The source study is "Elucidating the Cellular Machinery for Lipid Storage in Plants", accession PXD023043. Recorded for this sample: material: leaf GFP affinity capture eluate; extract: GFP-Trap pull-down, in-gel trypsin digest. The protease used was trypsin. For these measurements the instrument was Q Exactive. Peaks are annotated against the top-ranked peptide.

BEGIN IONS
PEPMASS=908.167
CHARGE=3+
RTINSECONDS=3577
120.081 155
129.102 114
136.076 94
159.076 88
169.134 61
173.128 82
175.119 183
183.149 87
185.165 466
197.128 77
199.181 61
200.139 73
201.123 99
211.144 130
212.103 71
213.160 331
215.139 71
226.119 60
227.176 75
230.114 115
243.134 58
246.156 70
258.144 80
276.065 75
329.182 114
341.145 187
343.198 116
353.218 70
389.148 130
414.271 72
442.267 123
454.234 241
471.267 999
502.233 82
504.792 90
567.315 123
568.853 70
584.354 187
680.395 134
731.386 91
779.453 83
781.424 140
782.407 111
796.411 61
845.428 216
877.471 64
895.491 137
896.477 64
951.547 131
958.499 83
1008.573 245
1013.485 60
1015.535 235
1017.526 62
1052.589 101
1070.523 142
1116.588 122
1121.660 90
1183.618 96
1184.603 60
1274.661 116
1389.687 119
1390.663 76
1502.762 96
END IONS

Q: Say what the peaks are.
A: 175.12 = y1 +R, 246.16 = y2 +A, 471.27 = y4 +PQ, 584.35 = y5 +L, 731.39 = y6 +M[Oxidation], 845.43 = y7 +N, 1015.54 = y9 +GL, 1116.59 = y10 +T, 1274.66 = y12 +GT, 1389.69 = y13 +D, 1502.76 = y14 +L, 213.16 = b2 +IV, 442.27 = b5 +TGA, 782.41 = b8 +PNE, 895.49 = b9 +I, 1008.57 = b10 +L, 1121.66 = b11 +L, 1052.59 = y10-CH4SO, 353.22 = b4-H2O, 877.47 = b9-H2O, 185.17 = a2, 414.27 = a5, 159.08 = internal TG, 173.13 = internal VT-CO, 183.15 = internal LP-CO, 199.18 = internal IL-CO, 201.12 = internal VT, 211.14 = internal LP, 212.10 = internal PN, 215.14 = internal EI-CO, 226.12 = internal PQ, 227.18 = internal IL, 230.11 = internal TGA, 243.13 = internal EI, 258.14 = internal VTG, 329.18 = internal VTGA, 341.15 = internal PNE, 567.32 = internal PNEIL, 680.40 = internal PNEILL

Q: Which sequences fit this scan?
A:
1. IVTGAPNEILLVLDGTTGLNM[Oxidation]LPQAR - near certain, 99%

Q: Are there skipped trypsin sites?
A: Missed sites: 0.

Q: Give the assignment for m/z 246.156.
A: m/z 246.156 is y2: the last 2 residues (AR), charge 1+.